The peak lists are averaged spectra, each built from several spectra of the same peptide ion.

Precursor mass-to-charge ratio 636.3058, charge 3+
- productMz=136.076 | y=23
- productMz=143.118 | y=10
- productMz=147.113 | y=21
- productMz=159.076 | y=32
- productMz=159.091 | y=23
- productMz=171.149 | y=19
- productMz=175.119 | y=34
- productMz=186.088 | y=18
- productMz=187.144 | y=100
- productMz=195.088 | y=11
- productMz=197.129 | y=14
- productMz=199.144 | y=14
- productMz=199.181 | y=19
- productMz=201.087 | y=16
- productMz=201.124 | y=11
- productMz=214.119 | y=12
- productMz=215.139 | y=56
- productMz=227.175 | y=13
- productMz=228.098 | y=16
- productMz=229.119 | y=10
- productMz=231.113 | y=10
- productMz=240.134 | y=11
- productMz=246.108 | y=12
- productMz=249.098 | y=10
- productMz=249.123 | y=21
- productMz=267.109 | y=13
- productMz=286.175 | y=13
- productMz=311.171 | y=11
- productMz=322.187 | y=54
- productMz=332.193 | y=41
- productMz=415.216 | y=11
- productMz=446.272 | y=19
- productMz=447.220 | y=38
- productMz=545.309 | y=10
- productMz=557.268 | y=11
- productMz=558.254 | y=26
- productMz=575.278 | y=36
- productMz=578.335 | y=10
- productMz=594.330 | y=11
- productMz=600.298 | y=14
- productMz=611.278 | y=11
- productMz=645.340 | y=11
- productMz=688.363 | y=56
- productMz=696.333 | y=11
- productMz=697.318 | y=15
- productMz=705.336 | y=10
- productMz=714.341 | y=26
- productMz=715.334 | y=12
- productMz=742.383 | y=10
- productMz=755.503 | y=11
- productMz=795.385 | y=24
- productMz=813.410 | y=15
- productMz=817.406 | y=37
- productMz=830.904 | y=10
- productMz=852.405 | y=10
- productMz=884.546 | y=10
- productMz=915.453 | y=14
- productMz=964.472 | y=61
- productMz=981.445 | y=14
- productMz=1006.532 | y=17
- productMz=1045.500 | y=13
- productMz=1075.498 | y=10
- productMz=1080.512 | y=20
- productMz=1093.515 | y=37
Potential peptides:
1. TLAEGQN(deam)VEFEIQDGQK [80%]
2. TLAEGQ(deam)NVEFEIQDGQK [20%]
Protein match: Cold shock-like protein CspC (cspC, P0A9Y6)
Species: Escherichia coli
Fragment assignments for the first candidate:
mz,ion
147.113,y1
332.193,y3
447.220,y4
575.278,y5
688.363,y6
817.406,y7
964.472,y8
1093.515,y9
215.139,b2
286.175,b3
415.216,b4
600.298,b6
557.268,y5-H2O
558.254,y5-NH3
1075.498,y9-H2O
197.129,b2-H2O
697.318,b7-H2O
187.144,a2
186.088,int. GQ
201.087,int. AE
201.124,int. VE-CO
229.119,int. VE

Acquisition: Origin (species): Escherichia coli. Ion dissociation was performed by HCD.